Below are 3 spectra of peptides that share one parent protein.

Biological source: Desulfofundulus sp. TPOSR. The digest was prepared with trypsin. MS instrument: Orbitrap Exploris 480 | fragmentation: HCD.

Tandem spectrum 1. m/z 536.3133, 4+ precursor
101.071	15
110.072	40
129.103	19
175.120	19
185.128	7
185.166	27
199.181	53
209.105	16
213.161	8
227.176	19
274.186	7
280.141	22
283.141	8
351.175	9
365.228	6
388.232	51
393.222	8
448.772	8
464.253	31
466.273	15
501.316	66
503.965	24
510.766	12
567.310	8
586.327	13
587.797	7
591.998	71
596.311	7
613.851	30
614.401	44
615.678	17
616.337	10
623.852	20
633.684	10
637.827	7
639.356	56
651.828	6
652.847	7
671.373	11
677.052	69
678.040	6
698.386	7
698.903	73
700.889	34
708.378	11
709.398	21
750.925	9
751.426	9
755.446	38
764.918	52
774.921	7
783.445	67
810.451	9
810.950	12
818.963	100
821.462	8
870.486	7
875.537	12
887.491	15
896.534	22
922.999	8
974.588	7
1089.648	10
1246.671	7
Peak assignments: y1 175.120; y2 274.186; y3 388.232; y4 501.316; y5 614.401; y8 896.534; y8++ 448.772; y12++ 698.386; y14++ 783.445; y15++ 818.963; y16++ 887.491; y16+++ 591.998; y17+++ 615.678; y18+++ 639.356; y19+++ 677.052; b2 227.176; b12++ 623.852; b14++ 700.889; b15++ 764.918; b16++ 821.462; y15-NH3++ 810.451; b8-H2O++ 365.228; a2 199.181; int(LA) 185.128; int(AH) 209.105; int(AAH) 280.141; int(PGQ) 283.141; imm(Q) 101.071; imm(H) 110.072; y15-NH3++ isotope 810.950
Rank 1: ILAAHAGLDRVEPGQLINVR, 0.99

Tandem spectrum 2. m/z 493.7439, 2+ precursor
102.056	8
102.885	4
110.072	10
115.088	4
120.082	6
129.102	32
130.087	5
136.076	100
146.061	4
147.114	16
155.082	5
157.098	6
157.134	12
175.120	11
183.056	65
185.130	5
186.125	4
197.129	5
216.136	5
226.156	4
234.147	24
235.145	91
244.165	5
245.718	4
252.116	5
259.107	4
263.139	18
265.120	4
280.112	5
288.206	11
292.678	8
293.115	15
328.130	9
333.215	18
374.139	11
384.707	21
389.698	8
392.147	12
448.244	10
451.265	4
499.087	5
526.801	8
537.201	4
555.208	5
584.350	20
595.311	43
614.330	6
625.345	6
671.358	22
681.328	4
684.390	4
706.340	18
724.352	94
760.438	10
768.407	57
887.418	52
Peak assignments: y1 147.114; y2 234.147; y3 333.215; y4 448.244; y5 595.311; y6 724.352; y7 887.418; b2 263.139; y1-H2O 129.102; y1-NH3 130.087; y2-H2O 216.136; y6-H2O 706.340; a2 235.145; int(YE-CO) 265.120; int(YE) 293.115; int(EFD-H2O) 374.139; int(EFD) 392.147; int(YEFD) 555.208; imm(E) 102.056; imm(F) 120.082; imm(Y) 136.076
Rank 1: VYEFDVSK, 0.90

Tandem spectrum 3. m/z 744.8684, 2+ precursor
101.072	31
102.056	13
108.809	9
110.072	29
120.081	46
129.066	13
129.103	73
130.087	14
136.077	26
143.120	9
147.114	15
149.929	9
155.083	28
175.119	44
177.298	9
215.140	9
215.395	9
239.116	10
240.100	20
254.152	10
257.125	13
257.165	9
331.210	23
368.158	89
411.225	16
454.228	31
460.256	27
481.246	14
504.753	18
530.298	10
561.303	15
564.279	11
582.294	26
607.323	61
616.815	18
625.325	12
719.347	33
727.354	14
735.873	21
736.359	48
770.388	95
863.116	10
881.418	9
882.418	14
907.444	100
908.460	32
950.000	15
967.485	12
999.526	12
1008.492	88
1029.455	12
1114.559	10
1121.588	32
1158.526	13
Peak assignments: y1 175.119; y3 331.210; y4 460.256; y5 607.323; y6 770.388; y7 907.444; y7++ 454.228; y8 1008.492; y8++ 504.753; y9 1121.588; y9++ 561.303; y10++ 625.325; b2 240.100; b3 368.158; b4 481.246; b5 582.294; b6 719.347; b7 882.418; b9 1158.526; y10-NH3++ 616.815; b5-H2O 564.279; precursor-H2O++ 735.873; precursor-NH3++ 736.359; int(LT) 215.140; int(TH) 239.116; int(QQ) 257.125; imm(Q) 101.072; imm(E) 102.056; imm(H) 110.072; imm(F) 120.081; imm(Y) 136.077
Rank 1: [Gln->pyro-Glu]-QQQLTHYFEVGR, 0.99

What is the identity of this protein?
3-isopropylmalate dehydratase large subunit (leuC, A0A1M6E590, Desulfofundulus thermosubterraneus).

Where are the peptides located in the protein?
ILAAHAGLDRVEPGQLINVR (9-28), QQQLTHYFEVGR (88-99), VYEFDVSK (260-267).

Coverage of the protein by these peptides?
40 of its 420 residues (10%).